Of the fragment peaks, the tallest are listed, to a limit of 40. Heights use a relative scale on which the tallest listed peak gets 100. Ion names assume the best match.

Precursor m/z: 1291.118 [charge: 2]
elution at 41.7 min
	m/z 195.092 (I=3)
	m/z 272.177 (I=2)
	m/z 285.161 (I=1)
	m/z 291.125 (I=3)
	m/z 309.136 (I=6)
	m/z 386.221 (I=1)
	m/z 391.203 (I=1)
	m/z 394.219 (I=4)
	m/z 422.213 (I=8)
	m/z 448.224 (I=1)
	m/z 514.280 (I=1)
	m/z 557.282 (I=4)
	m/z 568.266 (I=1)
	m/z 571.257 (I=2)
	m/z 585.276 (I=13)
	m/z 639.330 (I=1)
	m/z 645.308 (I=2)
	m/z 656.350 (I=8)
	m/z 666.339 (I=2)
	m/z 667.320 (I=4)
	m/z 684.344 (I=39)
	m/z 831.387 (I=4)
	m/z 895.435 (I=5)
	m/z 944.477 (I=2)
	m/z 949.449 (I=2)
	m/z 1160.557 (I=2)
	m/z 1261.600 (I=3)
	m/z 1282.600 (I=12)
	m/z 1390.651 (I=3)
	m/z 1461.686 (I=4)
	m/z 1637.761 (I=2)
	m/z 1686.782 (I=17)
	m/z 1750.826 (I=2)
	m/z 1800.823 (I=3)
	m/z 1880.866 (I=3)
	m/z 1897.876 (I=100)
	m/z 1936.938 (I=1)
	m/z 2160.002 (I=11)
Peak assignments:
272.177  y2 +PR
386.221  y3 +N
514.280  y4 +Q
645.308  y5 +M
831.387  y6 +W
944.477  y7 +I
1160.557  y9 +SE
1261.600  y10 +T
1390.651  y11 +E
1461.686  y12 +A
1686.782  y14 +PQ
1800.823  y15 +N
1897.876  y16 +P
949.449  y16 2+
2160.002  y18 +YV
309.136  b3 +HGN
422.213  b4 +I
585.276  b5 +Y
684.344  b6 +V
895.435  b8 +PN
1637.761  b15
1750.826  b16 +I
1936.938  b17 +W
1880.866  y16-NH3
291.125  b3-H2O
666.339  b6-H2O
667.320  b6-NH3
394.219  a4
557.282  a5
656.350  a6
1282.600  precursor-NH3 2+
ID: HGNIYVPNPQAETSEIWMQNPR - 99%
Modifications: none
Molecular formula: C113H169N33O35S
Explained intensity: 96%
Observed mass: 2580.221 Da
Order not shown by the fragments: H1-N3, P9-Q10, S14-E15, P21-R22

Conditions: The biological material was derived from Arabidopsis thaliana. Proteins were subjected to digestion with trypsin.